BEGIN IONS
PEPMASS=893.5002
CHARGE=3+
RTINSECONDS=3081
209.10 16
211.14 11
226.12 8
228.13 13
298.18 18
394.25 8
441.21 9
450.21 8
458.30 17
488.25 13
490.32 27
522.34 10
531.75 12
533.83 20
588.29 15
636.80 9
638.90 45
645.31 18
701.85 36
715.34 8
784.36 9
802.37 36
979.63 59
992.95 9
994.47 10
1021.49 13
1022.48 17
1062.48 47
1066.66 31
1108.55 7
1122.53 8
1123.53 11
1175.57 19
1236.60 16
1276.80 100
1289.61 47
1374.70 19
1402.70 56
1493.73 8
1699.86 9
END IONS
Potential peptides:
#1 RLDSENSPYLNLPISPPAKKPLTK: strong, 90%
Elemental formula: C121H200N32O36
Theoretical neutral mass: 2677.4803 Da
Matched intensity: 86%
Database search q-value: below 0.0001
Protein: Steroid hormone receptor ERR2 (Esrrb, Q61539)
Observed mass: 2677.479 Da
Residues whose order the peaks leave open: R1-N6, P13-I14, P16-K20, P21-K24
Peak labels: y12 = 1276.80, y9 = 979.63, b12 = 1402.70, b9 = 1062.48, b11 = 1289.61, y12²⁺ = 638.90, b7 = 802.37, b12²⁺ = 701.85, y10 = 1066.66, y9²⁺ = 490.32, y10²⁺ = 533.83, a12 = 1374.70, b10 = 1175.57, PIS internal = 298.18, b11²⁺ = 645.31, y4 = 458.30, b10²⁺ = 588.29, PYLN internal = 488.25, LN internal = 228.13, b9²⁺ = 531.75, LP internal = 211.14, PPAKK internal = 522.34, b11-NH3²⁺ = 636.80, b8-H2O²⁺ = 441.21, b15 = 1699.86, b7-H2O = 784.36, b8²⁺ = 450.21, b6 = 715.34, PPAK internal = 394.25

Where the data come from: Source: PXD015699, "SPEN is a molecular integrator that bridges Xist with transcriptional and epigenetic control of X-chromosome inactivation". The sample derives from Mus musculus. Sample conditions: material: nuclear extract; extract: GFP-trap immunoprecipitate. Enzyme: trypsin. Fragmentation was carried out by HCD, with Q Exactive HF-X as the instrument.